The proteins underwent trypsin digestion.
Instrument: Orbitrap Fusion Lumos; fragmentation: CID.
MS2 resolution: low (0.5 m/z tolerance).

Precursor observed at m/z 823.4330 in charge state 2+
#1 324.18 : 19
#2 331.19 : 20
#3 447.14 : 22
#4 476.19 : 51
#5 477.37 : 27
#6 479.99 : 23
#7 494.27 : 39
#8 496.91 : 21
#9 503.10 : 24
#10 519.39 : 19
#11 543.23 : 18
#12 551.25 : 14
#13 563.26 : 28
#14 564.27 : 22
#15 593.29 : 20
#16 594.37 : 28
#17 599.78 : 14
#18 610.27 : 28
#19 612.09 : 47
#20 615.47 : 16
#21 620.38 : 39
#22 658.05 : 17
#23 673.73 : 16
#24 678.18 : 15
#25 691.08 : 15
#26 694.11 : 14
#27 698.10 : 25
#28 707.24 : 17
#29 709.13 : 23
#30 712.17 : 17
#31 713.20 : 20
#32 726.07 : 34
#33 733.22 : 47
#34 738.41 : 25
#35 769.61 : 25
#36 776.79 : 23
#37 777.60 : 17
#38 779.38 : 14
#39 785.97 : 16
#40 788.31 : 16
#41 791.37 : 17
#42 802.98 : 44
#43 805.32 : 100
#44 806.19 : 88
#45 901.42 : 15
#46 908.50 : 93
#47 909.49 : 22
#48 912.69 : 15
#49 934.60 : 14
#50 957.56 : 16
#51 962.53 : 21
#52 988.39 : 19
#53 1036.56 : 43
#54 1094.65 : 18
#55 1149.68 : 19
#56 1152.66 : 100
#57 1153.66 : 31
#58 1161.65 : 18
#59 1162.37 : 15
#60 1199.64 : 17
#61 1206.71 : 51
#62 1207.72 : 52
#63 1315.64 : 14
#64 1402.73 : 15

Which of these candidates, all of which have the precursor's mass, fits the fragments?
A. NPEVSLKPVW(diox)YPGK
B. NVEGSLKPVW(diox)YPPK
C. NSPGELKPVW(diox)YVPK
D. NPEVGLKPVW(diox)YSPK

Option: D; peptide: NPEVGLKPVW(diox)YSPK. Tally of matched b and y ions: 2 for A, 1 for B, 3 for C and 15 for D.

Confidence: good
Fragment annotation:
  324.18 b3-NH3
  331.19 y3
  494.27 y4
  593.29 b6-NH3
  610.27 b6
  738.41 b7
  908.50 y7
  909.49 y7 iso1
  934.60 b9
  1036.56 y8
  1149.68 y9
  1152.66 b10
  1153.66 b10 iso1
  1206.71 y10
  1315.64 b11
  1402.73 b12